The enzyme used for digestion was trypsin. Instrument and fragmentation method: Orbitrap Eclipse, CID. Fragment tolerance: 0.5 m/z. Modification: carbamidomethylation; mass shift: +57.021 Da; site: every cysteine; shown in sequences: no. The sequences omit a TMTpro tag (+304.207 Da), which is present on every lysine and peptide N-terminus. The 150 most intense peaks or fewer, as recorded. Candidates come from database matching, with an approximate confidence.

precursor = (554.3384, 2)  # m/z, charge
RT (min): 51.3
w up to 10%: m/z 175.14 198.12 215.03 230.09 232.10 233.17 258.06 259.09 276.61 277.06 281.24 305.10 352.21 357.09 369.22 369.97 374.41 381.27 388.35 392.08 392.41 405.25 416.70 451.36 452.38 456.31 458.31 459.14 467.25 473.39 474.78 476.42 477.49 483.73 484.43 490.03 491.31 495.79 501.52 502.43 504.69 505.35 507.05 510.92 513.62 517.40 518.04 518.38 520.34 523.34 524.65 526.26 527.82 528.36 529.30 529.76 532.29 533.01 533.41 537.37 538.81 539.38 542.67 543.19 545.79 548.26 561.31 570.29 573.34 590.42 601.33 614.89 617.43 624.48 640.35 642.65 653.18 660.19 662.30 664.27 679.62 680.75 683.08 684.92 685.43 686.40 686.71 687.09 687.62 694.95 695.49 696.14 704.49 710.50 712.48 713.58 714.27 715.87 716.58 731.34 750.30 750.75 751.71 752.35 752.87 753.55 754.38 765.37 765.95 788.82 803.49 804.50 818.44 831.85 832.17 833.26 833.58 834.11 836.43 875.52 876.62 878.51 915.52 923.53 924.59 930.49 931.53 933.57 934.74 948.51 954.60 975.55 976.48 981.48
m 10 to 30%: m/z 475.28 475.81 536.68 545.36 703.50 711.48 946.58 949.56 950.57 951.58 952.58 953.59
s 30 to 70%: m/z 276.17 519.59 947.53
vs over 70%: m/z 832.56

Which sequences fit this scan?
SVVIETR (99%)

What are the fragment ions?
- 175.14: y1 +R
- 276.17: y2 +T
- 617.43: y5 +VIE
- 716.58: y6 +V
- 491.31: b2 +SV
- 590.42: b3 +V
- 703.50: b4 +I
- 832.56: b5 +E
- 933.57: b6 +T
- 259.09: y2-NH3
- 685.43: b4-H2O
- 545.36: prec-H2O++
- 704.49: b4 M+1
- 934.74: b6 M+1

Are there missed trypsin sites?
Missed cleavages: none.

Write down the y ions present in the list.
y1, y2, y5 and y6.

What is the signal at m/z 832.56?
The annotation at m/z 832.56 is b5, which stands for the first 5 residues (SVVIE), charge 1+.